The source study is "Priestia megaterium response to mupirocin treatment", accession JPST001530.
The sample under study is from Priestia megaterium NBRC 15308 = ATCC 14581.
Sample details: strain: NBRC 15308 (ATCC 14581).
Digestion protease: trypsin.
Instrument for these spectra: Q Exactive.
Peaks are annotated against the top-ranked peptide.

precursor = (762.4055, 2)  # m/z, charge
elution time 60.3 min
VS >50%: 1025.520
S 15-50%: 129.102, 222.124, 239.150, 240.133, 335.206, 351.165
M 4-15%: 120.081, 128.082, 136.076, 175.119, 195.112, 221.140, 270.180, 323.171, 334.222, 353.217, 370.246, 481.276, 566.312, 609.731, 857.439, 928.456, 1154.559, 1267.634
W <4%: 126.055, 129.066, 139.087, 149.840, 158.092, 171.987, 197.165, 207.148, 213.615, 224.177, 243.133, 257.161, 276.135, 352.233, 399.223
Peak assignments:
175.119  y1 +R
566.312  y4 +FML
857.439  y6 +YQ
928.456  y7 +A
1025.520  y8 +P
1154.559  y9 +E
1267.634  y10 +L
257.161  b2 +QK
370.246  b3 +L
158.092  y1-NH3
239.150  b2-H2O
240.133  b2-NH3
352.233  b3-H2O
353.217  b3-NH3
481.276  b4-H2O
243.133  internal LE
276.135  internal QF
120.081  F immonium
136.076  Y immonium
Best candidate: QKLEPAYQFMLR
Conf.: likely, 80%
Also possible: QKLEPAYQFMIR (long shot, 15%)
Leucine and isoleucine cannot be told apart here.
Neutral mass: 1522.796 Da